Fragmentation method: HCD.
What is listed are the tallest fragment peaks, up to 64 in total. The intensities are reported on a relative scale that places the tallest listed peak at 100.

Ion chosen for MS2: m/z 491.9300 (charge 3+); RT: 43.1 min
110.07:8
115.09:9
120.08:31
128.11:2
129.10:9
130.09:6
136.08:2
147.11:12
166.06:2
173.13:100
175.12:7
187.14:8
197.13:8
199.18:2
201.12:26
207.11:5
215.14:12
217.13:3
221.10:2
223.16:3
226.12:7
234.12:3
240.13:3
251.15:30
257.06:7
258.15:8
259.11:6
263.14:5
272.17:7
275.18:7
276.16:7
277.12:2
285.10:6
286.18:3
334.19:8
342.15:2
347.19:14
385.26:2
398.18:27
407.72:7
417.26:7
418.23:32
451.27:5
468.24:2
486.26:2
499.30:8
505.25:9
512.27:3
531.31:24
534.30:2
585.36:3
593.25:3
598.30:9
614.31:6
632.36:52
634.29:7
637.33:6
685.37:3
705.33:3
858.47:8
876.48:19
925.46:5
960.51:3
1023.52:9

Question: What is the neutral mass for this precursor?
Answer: 1472.768 Da, obtained as 3 × (m/z − 1.00728).

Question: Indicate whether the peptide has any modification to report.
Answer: Yes. Modification entry: oxidation on M5.

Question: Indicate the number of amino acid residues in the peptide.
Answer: Number of residues: 13.

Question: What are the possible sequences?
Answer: SLLHM[Oxidation]PFTIAAEK, probability 99%

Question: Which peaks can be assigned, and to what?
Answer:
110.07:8 Imm-H
115.09:9 ?
120.08:31 Imm-F
128.11:2 ?
129.10:9 y1-H2O
130.09:6 y1-NH3
136.08:2 ?
147.11:12 y1
166.06:2 ?
173.13:100 a2
175.12:7 ?
187.14:8 internal TI-CO
197.13:8 internal TI-H2O
199.18:2 ?
201.12:26 b2
207.11:5 ?
215.14:12 internal TI
217.13:3 b4-H2O 2+
221.10:2 ?
223.16:3 internal LH-CO
226.12:7 ?
234.12:3 ?
240.13:3 ?
251.15:30 internal LH
257.06:7 ?
258.15:8 y2-H2O
259.11:6 ?
263.14:5 ?
272.17:7 ?
275.18:7 ?
276.16:7 y2
277.12:2 ?
285.10:6 internal HM[Oxidation]
286.18:3 internal TIA
334.19:8 ?
342.15:2 ?
347.19:14 y3
385.26:2 ?
398.18:27 internal LHM[Oxidation]
407.72:7 ?
417.26:7 ?
418.23:32 y4
451.27:5 b4
468.24:2 ?
486.26:2 precursor-NH3 3+
499.30:8 ?
505.25:9 ?
512.27:3 ?
531.31:24 y5
534.30:2 b5-CH4SO
585.36:3 ?
593.25:3 ?
598.30:9 b5
614.31:6 ?
632.36:52 y6
634.29:7 ?
637.33:6 y11 2+
685.37:3 y12-NH3 2+
705.33:3 ?
858.47:8 y8-H2O
876.48:19 y8
925.46:5 b8-H2O
960.51:3 ?
1023.52:9 y9

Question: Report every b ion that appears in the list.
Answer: b2, b4 and b5.

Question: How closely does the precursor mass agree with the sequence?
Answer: A theoretical m/z of 491.9305 puts the error at -1.1 ppm.

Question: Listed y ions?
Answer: y1, y2, y3, y4, y5, y6, y8, y9 and y11.